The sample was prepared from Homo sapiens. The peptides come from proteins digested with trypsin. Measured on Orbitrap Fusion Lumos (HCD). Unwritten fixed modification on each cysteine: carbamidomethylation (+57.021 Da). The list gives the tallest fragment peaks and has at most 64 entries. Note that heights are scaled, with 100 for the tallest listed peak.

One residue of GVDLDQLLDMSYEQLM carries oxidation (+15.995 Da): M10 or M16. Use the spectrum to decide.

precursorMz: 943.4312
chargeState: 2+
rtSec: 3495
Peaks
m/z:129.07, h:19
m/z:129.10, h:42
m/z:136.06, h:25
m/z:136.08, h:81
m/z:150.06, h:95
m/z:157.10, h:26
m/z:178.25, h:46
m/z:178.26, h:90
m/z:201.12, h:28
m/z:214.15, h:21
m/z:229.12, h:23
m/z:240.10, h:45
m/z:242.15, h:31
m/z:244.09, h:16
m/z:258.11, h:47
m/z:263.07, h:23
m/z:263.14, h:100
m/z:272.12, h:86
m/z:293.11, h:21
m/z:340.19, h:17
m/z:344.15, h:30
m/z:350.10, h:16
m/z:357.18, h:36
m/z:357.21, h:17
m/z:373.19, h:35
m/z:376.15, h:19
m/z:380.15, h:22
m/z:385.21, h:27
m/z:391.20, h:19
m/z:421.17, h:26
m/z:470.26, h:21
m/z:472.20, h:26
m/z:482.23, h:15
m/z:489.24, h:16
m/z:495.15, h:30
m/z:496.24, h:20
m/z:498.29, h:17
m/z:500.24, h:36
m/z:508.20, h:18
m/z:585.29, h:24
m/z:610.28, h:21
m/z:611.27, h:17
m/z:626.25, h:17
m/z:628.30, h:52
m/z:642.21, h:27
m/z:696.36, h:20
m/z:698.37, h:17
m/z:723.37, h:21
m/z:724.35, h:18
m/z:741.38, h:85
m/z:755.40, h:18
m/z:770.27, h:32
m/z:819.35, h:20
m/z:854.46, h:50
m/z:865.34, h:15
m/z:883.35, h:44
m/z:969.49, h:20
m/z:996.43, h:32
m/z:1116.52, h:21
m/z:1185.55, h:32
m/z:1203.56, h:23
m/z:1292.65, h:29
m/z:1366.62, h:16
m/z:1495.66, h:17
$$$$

Judged by y1 at 150.06, y2 at 263.14 and b11 at 1203.56, the fit is to M10 and not to M16. GVDLDQLLDM(ox)SYEQLM, modified at M10.

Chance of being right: 99%
Peaks accounted for:
- y1, 150.06
- y2, 263.14
- y3, 391.20
- b2, 157.10
- b3, 272.12
- b4, 385.21
- b5, 500.24
- b6, 628.30
- b7, 741.38
- b8, 854.46
- b9, 969.49
- b10, 1116.52
- b11, 1203.56
- b12, 1366.62
- b13, 1495.66
- y3-H2O, 373.19
- b5-H2O, 482.23
- b6-H2O, 610.28
- b6-NH3, 611.27
- b7-H2O, 723.37
- b7-NH3, 724.35
- b11-H2O, 1185.55
- a2, 129.10
- a4, 357.21
- internal DL-CO, 201.12
- internal QL-CO, 214.15
- internal DL, 229.12
- internal EQ-H2O, 240.10
- internal QL, 242.15
- internal DQ, 244.09
- internal EQ, 258.11
- internal DM(ox), 263.07
- internal YE, 293.11
- internal DLD, 344.15
- internal DM(ox)S, 350.10
- internal LDQ, 357.18
- internal LDM(ox), 376.15
- internal SYE, 380.15
- internal YEQ, 421.17
- internal LDQL, 470.26
- internal DLDQ, 472.20
- internal LLDM(ox), 489.24
- internal SYEQ, 508.20
- Y immonium, 136.08